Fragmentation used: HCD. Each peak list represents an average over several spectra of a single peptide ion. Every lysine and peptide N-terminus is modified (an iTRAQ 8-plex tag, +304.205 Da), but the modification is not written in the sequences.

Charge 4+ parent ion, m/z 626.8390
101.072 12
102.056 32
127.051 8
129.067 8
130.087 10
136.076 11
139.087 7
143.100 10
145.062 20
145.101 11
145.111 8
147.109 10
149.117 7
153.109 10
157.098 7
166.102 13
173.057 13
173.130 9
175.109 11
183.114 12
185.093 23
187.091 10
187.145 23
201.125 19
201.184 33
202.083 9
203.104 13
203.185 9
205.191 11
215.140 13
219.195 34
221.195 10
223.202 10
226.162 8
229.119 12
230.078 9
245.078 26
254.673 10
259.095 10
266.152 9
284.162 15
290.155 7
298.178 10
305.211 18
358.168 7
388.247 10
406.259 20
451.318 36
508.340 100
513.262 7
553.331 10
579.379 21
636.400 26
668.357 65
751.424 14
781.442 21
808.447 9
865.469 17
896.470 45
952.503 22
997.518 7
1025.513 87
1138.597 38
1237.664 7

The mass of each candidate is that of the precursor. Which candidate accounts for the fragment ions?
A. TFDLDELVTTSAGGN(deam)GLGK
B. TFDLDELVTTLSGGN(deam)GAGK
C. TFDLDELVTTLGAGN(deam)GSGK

The peptide is TFDLDELVTTLSGGN(deam)GAGK (B).

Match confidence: 0.99
Identified fragments: y1 +K 451.32 | y1^2 226.16 | y2 +G 508.34 | y2^2 254.67 | y3 +A 579.38 | y4 +G 636.40 | y5 +N(deam) 751.42 | y6 +G 808.45 | y7 +G 865.47 | y8 +S 952.50 | b1 +T 406.26 | b2 +F 553.33 | b3 +D 668.36 | b4 +L 781.44 | b5 +D 896.47 | b6 +E 1025.51 | b7 +L 1138.60 | b8 +V 1237.66 | a6 997.52 | internal-GA-CO 101.07 | internal-SG-H2O 127.05 | internal-GA 129.07 | internal-SG 145.06 | internal-GN(deam) 173.06 | internal-VT-CO 173.13 | internal-TT-CO 175.11 | internal-VT-H2O 183.11 | internal-TT-H2O 185.09 | internal-TL-CO 187.15 | internal-VT 201.13 | internal-SGG 202.08 | internal-TT 203.10 | internal-TL 215.14 | internal-DL 229.12 | internal-GGN(deam) 230.08 | internal-DE 245.08 | imm. E 102.06 | tag ion 305.21